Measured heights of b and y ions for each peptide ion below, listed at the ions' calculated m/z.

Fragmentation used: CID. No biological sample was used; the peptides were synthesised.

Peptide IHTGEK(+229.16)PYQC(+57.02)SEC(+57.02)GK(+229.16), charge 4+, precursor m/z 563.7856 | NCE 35
(969.433, 2%) <y6>|(910.419, 2%) <b13²⁺>|(830.404, 66%) <b12²⁺>|
(809.402, 8%) <y5>|(765.882, 20%) <b11²⁺>|(722.370, 52%) <y4>|
(713.684, 7%) <y14³⁺>|(679.308, 39%) <y9²⁺>|(667.997, 9%) <y13³⁺>|
(642.351, 49%) <b9²⁺>|(634.315, 5%) <y12³⁺>|(630.781, 2%) <y8²⁺>|
(626.289, 16%) <b14³⁺>|(615.308, 2%) <y11³⁺>|(607.282, 89%) <b13³⁺>|
(593.328, 96%) <y3>|(578.322, 12%) <b8²⁺>|(572.293, 4%) <y10³⁺>|
(553.938, 82%) <b12³⁺>|(549.250, 44%) <y7²⁺>|(538.262, 14%) <b5>|
(510.924, 9%) <b11³⁺>|(496.790, 3%) <b7²⁺>|(485.220, 18%) <y6²⁺>|
(481.913, 13%) <b10³⁺>|(448.264, 62%) <b6²⁺>|(433.297, 100%) <y2>|
(428.570, 11%) <b9³⁺>|(405.205, 5%) <y5²⁺>|(385.884, 2%) <b8³⁺>|
(376.276, 16%) <y1>|(361.689, 5%) <y4²⁺>|(352.198, 4%) <b3>|
(331.529, 1%) <b7³⁺>|(297.168, 33%) <y3²⁺>|(251.150, 7%) <b2>|
(217.152, 3%) <y2²⁺>